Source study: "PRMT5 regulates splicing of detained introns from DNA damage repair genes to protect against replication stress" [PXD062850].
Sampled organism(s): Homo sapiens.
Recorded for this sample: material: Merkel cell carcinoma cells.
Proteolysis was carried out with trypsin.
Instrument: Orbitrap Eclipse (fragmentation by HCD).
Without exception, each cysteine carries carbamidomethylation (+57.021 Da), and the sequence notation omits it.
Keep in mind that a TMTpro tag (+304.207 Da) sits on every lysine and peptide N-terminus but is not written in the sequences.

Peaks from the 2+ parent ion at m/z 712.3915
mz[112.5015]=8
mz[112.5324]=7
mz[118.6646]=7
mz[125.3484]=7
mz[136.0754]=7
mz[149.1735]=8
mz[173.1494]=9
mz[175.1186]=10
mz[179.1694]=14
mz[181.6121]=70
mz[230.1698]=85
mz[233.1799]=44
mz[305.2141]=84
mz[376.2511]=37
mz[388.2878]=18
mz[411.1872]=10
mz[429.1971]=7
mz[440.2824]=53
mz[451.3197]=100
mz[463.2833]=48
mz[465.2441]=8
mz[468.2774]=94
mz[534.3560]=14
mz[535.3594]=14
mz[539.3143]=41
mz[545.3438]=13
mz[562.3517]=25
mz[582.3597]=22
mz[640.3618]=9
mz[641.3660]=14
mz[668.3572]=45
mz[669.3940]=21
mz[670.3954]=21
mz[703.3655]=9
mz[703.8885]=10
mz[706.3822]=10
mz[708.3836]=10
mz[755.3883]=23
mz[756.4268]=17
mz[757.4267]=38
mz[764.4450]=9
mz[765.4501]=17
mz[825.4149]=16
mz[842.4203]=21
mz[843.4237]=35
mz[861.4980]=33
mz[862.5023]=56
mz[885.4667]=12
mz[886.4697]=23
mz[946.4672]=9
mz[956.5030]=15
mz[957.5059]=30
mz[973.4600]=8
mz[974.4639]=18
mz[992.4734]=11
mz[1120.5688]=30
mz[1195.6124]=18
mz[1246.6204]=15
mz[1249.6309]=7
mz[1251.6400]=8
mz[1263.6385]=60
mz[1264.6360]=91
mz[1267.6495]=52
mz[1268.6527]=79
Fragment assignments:
136.0754  immonium Y
305.2141  intact tag
440.2824  a1
451.3197  y1
468.2774  b1
539.3143  b2
582.3597  y2
640.3618  a3
668.3572  b3
669.3940  y3
755.3883  b4
756.4268  y4
842.4203  b5
885.4667  y5
956.5030  y6
973.4600  b6
Top candidate: YAESSMK (confidence 99%)
Modified residues: only the fixed ones; Calculated monoisotopic mass: 1422.7674 Da; Error: +0.7 ppm; Share of listed intensity explained: 32%; Taxon: Homo sapiens